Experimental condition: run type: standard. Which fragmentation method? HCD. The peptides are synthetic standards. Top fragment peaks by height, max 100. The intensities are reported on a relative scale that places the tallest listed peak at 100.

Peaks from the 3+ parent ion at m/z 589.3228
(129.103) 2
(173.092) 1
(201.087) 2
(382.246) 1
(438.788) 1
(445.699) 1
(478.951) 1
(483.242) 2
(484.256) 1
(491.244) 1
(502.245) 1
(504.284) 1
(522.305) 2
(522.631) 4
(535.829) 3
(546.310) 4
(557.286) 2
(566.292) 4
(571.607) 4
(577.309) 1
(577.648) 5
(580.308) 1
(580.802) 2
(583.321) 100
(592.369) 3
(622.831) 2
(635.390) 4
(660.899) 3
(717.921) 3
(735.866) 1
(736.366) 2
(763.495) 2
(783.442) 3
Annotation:
mz,ion
173.092,a2
201.087,b2
382.246,y6++
438.788,y7++
445.699,b8++
478.951,y12+++
502.245,b9++
522.305,y4
522.631,y13+++
535.829,y9++
546.310,y14+++
557.286,b10-H2O++
566.292,b10++
583.321,precursor-H2O+++
592.369,y10++
622.831,b11++
635.390,y5
660.899,y11++
717.921,y12++
783.442,y13++
Peptide: EAMNHLGHLKLFVTR - 0.99
Modifications: none
Elemental formula: C79H128N24O20S
Monoisotopic mass: 1764.9457 Da
Intensity explained: 85%
Bond coverage: 10 of 14
Order not fixed by the main ion series: G7-H8, F12-R15